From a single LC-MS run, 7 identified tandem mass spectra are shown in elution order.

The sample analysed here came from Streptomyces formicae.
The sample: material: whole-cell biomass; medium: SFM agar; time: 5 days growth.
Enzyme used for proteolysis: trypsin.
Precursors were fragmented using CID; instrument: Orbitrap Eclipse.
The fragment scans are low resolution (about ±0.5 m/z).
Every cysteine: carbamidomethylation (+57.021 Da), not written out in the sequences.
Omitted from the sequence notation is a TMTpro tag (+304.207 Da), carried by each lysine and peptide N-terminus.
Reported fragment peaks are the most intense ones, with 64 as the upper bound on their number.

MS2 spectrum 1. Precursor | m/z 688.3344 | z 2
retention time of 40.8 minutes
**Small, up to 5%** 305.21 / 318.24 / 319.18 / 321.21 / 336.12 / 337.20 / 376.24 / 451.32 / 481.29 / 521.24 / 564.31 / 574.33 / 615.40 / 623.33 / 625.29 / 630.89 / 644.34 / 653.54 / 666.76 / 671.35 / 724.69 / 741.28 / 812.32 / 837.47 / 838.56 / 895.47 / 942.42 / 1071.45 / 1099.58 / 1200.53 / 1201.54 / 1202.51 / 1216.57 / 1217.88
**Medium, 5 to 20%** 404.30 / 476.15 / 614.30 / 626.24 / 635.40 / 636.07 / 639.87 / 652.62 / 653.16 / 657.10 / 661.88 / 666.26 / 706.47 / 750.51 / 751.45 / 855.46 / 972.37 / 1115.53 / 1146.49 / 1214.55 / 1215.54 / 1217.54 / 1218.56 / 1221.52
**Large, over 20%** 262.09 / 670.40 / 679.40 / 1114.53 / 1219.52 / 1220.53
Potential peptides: {"VCAGYSGDSR": "99%"}
Peak labels:
262.09  y2
376.24  a1
404.30  b1
521.24  y5
564.31  b2
635.40  b3
666.26  y6-H2O
679.40  precursor-H2O 2+
741.28  y7
812.32  y8
837.47  b5-H2O
855.46  b5
942.42  b6
972.37  y9
1114.53  b8
1115.53  b8 13C
1201.54  b9
1202.51  b9 13C

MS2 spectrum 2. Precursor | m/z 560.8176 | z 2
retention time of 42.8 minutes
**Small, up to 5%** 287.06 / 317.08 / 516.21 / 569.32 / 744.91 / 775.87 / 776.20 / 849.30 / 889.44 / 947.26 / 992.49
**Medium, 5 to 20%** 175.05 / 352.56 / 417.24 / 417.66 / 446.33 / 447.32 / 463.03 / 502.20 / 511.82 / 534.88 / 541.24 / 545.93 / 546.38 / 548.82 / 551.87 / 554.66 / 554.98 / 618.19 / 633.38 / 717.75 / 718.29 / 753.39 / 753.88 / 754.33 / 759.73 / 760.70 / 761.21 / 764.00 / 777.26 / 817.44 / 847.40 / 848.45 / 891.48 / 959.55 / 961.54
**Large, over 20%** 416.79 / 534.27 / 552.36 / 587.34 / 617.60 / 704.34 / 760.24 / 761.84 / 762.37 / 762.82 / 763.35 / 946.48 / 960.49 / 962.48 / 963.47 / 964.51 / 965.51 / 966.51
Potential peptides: {"NDVALER": "98%"}
Peak labels:
175.05  y1
287.06  y2-NH3
417.24  y3
516.21  b2-H2O
534.27  b2
551.87  precursor-H2O 2+
569.32  y5-H2O
587.34  y5
633.38  b3
704.34  b4
817.44  b5
946.48  b6

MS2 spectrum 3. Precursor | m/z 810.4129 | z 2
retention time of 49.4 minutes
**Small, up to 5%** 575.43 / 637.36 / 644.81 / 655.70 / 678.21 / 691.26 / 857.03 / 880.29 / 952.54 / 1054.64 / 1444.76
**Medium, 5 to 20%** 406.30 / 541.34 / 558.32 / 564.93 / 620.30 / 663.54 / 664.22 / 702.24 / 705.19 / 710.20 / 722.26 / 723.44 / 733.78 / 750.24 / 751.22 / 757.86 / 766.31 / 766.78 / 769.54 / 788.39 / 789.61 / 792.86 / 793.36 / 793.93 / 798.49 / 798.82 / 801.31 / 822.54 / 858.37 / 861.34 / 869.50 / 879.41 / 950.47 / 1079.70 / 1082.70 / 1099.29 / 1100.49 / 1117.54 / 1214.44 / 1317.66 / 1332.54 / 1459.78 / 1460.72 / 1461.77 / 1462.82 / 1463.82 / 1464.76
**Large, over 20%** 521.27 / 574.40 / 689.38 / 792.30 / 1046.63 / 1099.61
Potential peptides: {"TDPAEIDAAEQR": "99%"}
Peak labels:
406.30  b1
521.27  b2
574.40  y5
575.43  y5 13C
689.38  y6 or b4
801.31  precursor-H2O 2+
1046.63  b7
1099.61  y10
1100.49  y10 13C
1117.54  b8
1317.66  b10

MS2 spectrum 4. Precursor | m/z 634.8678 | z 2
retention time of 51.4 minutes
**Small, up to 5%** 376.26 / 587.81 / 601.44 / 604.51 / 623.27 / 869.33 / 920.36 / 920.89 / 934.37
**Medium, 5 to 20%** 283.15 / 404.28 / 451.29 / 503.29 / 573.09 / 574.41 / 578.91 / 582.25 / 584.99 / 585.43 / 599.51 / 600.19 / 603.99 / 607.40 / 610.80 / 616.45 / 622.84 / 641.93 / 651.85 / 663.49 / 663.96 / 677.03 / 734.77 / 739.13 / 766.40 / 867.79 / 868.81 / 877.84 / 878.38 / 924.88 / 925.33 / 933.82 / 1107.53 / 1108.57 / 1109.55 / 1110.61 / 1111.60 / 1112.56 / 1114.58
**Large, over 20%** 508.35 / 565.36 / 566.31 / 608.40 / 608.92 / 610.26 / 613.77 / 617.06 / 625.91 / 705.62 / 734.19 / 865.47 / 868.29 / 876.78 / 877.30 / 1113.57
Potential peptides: {"VVAAGYASAR": "90%"}
Peak labels:
376.26  a1
404.28  y4 or b1
503.29  b2
574.41  b3
625.91  precursor-H2O 2+
766.40  y8
865.47  y9 or b6

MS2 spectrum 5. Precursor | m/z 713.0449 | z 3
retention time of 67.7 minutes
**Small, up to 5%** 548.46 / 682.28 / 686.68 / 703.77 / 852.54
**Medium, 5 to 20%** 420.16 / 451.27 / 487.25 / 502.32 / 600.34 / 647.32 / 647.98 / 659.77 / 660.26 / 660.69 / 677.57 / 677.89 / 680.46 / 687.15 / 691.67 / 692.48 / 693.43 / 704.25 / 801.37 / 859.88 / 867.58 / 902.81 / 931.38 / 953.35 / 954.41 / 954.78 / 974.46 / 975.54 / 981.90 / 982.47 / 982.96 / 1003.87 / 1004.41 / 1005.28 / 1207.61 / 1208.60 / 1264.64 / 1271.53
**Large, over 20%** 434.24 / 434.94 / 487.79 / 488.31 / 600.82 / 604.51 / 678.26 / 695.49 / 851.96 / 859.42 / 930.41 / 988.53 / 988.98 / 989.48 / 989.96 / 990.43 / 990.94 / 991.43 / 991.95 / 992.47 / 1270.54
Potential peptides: {"DSFFEPAGDKPYR": "99%"}
Peak labels:
420.16  b1
434.24  y4 2+
604.51  y8 2+
801.37  b4
851.96  b10 2+
859.42  y12 2+
867.58  y4
930.41  b5
931.38  b5 13C
981.90  b12 2+
982.47  y5
1207.61  y8
1208.60  y8 13C
1270.54  b9
1271.53  b9 13C

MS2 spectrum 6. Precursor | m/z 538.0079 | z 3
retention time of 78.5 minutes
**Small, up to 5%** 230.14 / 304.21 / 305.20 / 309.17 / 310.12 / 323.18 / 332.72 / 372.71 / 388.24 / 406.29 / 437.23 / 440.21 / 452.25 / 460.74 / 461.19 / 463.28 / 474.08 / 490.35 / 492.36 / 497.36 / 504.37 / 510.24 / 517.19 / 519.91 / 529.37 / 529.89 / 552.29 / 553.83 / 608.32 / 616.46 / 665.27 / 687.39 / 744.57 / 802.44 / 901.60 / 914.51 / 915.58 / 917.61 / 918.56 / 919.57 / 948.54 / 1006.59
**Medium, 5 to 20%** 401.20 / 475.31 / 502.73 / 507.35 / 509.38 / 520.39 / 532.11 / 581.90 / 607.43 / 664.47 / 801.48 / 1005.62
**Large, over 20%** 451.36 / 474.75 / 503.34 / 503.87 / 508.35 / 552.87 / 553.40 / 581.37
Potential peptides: {"IVVAGGFGVGK": "99%"}
Peak labels:
304.21  y3 2+
401.20  b6 2+
406.29  y5 2+
451.36  y1
452.25  y1 13C
474.75  b7 2+
503.34  b8 2+
508.35  y2
509.38  y2 13C
532.11  precursor-H2O 3+
552.87  b9 2+
581.37  b10 2+
607.43  y3
608.32  y3 13C
616.46  b3
664.47  y4
687.39  b4
744.57  b5
801.48  b6
802.44  b6 13C
948.54  b7
1005.62  b8
1006.59  b8 13C

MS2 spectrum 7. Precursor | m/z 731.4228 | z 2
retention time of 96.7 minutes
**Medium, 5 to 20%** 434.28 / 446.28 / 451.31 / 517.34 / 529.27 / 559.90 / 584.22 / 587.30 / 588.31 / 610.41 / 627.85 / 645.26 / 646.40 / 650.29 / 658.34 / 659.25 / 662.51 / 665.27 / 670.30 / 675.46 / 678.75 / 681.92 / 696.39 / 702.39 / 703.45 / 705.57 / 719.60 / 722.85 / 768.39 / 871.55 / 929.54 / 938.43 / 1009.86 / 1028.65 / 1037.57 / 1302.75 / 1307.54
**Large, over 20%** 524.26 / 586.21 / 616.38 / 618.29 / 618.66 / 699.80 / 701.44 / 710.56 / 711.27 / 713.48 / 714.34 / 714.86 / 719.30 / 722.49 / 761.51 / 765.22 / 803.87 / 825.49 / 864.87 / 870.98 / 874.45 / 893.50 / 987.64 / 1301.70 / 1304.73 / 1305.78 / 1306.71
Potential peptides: {"EVLDLIWNR": "99%"}
Peak labels:
434.28  b1
618.29  a3
701.44  y5
702.39  y5 13C
722.49  precursor-H2O 2+
761.51  b4
874.45  b5
929.54  y7
987.64  b6
1028.65  y8